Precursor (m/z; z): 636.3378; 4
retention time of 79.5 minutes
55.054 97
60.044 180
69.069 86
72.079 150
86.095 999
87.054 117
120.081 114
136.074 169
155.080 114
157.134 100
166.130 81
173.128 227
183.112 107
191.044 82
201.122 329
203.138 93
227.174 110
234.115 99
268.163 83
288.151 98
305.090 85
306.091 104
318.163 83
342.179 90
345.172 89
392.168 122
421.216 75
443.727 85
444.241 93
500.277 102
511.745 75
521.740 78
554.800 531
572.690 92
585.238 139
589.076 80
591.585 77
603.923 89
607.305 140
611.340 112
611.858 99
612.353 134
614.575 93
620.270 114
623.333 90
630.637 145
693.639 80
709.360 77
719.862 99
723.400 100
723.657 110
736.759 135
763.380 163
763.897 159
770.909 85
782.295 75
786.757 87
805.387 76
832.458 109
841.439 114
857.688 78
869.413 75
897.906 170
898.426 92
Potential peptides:
1) ESKPVYISISCNLPGIPHPTFSR, probability 40%
Neutral mass: 2541.322 Da
Interpreted peaks: [(841.439, "y7"), (421.216, "y7²⁺"), (554.800, "y10²⁺"), (611.340, "y11²⁺"), (719.862, "y13²⁺"), (763.380, "y14²⁺"), (345.172, "b3"), (500.277, "b9-H2O²⁺"), (709.360, "b13-NH3²⁺"), (268.163, "int(LPG)"), (305.090, "int(SCN)"), (60.044, "imm(S)"), (72.079, "imm(V)"), (86.095, "imm(L/I)"), (87.054, "imm(N)"), (120.081, "imm(F)"), (136.074, "imm(Y)")]

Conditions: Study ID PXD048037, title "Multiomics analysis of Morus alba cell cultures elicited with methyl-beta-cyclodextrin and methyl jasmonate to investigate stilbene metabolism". The sample was prepared from Morus alba. Recorded for this sample: material: suspension culture cells; extract: total protein, phenol extraction, tryptic digest. The peptides result from digestion with trypsin. The instrument was 6550 iFunnel Q-TOF LC/MS, and the fragmentation method was CID.